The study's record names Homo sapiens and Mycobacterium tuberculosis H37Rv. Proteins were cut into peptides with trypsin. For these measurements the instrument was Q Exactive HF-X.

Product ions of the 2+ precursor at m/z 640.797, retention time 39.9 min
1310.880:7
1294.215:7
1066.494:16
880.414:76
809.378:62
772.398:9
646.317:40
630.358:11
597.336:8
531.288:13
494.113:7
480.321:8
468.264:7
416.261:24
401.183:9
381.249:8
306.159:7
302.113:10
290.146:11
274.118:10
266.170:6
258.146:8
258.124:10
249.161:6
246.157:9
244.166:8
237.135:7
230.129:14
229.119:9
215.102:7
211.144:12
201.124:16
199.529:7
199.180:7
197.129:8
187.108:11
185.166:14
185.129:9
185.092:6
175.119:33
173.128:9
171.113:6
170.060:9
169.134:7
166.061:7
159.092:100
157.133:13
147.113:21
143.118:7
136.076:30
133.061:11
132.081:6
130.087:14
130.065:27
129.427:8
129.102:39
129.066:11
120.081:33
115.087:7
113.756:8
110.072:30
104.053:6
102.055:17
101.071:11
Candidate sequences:
1. VDWAYDDAVAR: 0.99
Molecular formula: C57H81N15O19; Theoretical neutral mass: 1279.5833 Da; Intensity explained: 49%; Source protein: Anthranilate synthase component 1 (trpE, P9WFX3); Observed mass: 1279.579 Da; Stretches of unproven order: V1-D2, A8-V9
Explained peaks:
175.119 → y1
246.157 → y2
416.261 → y4
531.288 → y5
646.317 → y6
809.378 → y7
880.414 → y8
1066.494 → y9
215.102 → b2
401.183 → b3
187.108 → a2
143.118 → AV-28 internal
171.113 → AV internal
230.129 → WA-28 internal
258.124 → WA internal
274.118 → DW-28 internal
302.113 → DW internal
136.076 → immonium Y
159.092 → immonium W